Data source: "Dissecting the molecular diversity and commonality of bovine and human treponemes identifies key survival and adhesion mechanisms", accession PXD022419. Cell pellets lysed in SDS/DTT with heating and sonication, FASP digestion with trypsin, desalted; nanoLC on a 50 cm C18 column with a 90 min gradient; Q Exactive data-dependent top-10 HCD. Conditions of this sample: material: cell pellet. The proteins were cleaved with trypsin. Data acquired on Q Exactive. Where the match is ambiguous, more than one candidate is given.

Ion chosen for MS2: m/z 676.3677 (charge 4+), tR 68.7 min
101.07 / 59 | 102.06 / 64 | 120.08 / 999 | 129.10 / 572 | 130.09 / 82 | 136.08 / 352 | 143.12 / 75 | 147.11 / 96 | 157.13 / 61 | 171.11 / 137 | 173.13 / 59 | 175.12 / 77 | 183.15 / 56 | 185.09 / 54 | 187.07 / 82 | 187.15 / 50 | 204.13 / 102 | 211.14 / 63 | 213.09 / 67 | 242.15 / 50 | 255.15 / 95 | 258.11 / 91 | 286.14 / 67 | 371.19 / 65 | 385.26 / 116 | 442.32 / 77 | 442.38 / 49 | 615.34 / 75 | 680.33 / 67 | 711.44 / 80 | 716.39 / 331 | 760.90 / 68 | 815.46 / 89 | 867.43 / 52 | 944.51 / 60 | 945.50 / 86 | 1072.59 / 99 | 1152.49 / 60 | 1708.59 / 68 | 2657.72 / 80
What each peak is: 175.12 -> y(1)+ | 385.26 -> y(3)+ | 615.34 -> y(5)+ | 716.39 -> y(6)+ | 815.46 -> y(7)+ | 944.51 -> y(8)+ | 1072.59 -> y(9)+ | 171.11 -> b(2)+ | 371.19 -> b(4)+ | 711.44 -> b(7)+ | 255.15 -> y(2)-NH3+ | 143.12 -> a(2)+ | 183.15 -> int. LP-CO | 185.09 -> int. PD-CO | 187.07 -> int. GE | 211.14 -> int. LP | 213.09 -> int. PD | 258.11 -> int. GEA | 102.06 -> immonium E | 120.08 -> immonium F
Peptide call: IGEALKVIFPDADNFKEVTTELPR, probability 90%
Molecular formula: C123H196N30O38 | Monoisotopic mass: 2701.4327 Da | Error: +3.3 ppm | Matched intensity: 56% | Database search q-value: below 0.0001 | Order not fixed by the main ion series: I1-G2, E3-A4, L5-V7, I8-F15, T20-E21, L22-P23